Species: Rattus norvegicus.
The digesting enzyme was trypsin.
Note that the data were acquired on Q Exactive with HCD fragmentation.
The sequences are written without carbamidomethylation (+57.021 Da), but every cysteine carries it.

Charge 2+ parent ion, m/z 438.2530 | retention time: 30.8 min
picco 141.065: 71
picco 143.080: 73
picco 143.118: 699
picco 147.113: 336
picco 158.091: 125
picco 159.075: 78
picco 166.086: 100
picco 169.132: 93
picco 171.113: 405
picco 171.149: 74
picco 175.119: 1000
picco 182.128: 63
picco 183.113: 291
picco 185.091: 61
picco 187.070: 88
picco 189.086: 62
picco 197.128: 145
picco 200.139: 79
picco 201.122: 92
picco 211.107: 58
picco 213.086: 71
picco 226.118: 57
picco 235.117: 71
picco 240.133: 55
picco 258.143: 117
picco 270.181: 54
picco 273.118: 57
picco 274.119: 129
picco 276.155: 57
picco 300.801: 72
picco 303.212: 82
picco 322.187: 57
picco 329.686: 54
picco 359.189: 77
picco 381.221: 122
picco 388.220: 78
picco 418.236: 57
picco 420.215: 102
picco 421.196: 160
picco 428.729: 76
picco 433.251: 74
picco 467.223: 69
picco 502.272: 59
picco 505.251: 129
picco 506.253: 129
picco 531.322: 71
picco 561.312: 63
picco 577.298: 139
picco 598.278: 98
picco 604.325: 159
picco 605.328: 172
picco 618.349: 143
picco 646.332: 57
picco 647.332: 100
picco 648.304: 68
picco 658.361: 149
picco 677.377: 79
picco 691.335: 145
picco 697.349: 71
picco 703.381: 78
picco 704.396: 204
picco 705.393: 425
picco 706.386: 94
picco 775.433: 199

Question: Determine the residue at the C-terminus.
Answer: Lysine, i.e. K.

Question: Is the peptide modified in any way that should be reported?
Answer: No, none to report.

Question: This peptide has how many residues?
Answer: The peptide is 8 residues long.

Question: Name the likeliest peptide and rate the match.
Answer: GLSSLDRK
Conf.: firm, 99%

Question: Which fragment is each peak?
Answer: 147.113 (y1+); 303.212 (y2+); 418.236 (y3+); 531.322 (y4+); 618.349 (y5+); 705.393 (y6+); 171.113 (b2+); 258.143 (b3+); 240.133 (b3-H2O+); 143.118 (a2+)

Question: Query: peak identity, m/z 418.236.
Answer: m/z: 418.236 | Ion: y3+ | Description: the last 3 residues (DRK), charge 1+

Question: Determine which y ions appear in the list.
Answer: y1, y2, y3, y4, y5 and y6.